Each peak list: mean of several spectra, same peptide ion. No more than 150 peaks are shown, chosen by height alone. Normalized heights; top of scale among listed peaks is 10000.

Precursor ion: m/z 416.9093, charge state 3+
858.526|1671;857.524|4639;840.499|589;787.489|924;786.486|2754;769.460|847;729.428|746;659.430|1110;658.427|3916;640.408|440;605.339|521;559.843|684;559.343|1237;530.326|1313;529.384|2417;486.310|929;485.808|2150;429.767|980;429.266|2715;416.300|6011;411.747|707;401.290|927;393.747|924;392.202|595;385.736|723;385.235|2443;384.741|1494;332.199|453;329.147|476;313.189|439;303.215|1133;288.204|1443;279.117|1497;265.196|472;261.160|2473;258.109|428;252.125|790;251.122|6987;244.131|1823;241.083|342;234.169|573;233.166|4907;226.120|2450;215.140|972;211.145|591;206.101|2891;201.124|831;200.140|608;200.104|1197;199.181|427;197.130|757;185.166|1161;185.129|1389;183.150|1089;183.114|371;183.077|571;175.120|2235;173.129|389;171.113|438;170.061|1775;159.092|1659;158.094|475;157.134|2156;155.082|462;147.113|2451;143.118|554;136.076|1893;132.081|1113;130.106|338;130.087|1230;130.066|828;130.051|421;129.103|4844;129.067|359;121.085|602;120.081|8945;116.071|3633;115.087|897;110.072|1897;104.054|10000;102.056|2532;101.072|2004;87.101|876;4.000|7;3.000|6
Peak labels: 101.072 immonium Q | 102.056 immonium E | 104.054 immonium M | 120.081 immonium F | 121.085 immonium F 13C | 129.103 y1-H2O | 130.087 y1-NH3 | 147.113 y1 | 157.134 int(LA-CO) | 185.129 int(LA) | 200.104 int(AQ) | 200.140 y3-NH3^2+ | 233.166 int(FL-CO) | 234.169 int(FL-CO) 13C | 251.122 a2 | 252.125 a2 13C | 258.109 int(QE) | 261.160 int(FL) | 265.196 y4^2+ | 279.117 b2 | 303.215 y2 | 313.189 int(LAQ) | 329.147 int(AQE) | 332.199 int(FLA) | 384.741 y6-H2O^2+ | 385.235 y6-NH3^2+ | 385.736 y6-NH3^2+ 13C | 392.202 b3 | 393.747 y6^2+ | 429.266 y7^2+ | 429.767 y7^2+ 13C | 485.808 y8^2+ | 486.310 y8^2+ 13C | 529.384 y4 | 559.343 y9^2+ | 559.843 y9^2+ 13C | 658.427 y5 | 659.430 y5 13C | 769.460 y6-NH3 | 786.486 y6 | 787.489 y6 13C | 840.499 y7-NH3 | 857.524 y7 | 858.526 y7 13C
Putative peptide: MFLAQEIIRK
Confidence: 99%
Alternative assignments: none close
Matched intensity: 66%
Bond coverage: 8 of 9
Protein's organism: Escherichia coli

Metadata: The sample is from Escherichia coli. Fragmented using HCD.